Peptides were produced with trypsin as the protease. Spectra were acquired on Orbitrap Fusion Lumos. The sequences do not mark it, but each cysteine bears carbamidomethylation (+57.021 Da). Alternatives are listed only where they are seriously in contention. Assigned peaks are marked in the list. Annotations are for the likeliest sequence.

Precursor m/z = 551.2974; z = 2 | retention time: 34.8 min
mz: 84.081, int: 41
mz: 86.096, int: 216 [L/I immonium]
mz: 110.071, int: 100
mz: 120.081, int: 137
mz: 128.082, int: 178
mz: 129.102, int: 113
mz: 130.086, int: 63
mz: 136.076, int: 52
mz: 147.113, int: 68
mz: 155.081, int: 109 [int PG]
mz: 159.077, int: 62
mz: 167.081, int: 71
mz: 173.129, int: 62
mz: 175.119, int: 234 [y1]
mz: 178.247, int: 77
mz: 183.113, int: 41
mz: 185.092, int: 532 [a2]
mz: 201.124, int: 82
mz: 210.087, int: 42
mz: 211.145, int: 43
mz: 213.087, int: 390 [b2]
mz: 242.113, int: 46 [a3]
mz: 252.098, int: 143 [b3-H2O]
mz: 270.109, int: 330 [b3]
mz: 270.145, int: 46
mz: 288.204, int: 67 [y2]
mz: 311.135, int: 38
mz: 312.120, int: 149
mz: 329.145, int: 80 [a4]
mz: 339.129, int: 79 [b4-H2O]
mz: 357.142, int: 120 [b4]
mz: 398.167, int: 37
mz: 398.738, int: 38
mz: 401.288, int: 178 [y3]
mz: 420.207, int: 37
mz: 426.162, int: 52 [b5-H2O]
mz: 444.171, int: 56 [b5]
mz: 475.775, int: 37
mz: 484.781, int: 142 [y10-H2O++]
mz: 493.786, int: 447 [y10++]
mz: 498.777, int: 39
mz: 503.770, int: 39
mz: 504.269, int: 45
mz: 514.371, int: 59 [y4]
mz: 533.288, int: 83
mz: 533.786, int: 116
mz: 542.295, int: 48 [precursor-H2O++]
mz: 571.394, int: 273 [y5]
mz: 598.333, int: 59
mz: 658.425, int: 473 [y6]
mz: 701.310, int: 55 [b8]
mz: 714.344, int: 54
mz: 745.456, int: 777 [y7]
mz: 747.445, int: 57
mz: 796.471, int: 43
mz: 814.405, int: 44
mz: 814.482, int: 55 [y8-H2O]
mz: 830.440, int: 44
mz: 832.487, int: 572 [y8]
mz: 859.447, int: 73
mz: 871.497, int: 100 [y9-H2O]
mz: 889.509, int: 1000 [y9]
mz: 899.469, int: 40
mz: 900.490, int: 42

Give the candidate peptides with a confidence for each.
DPGSSSGILIR
Estimated probability: 99%
Close rivals: n/a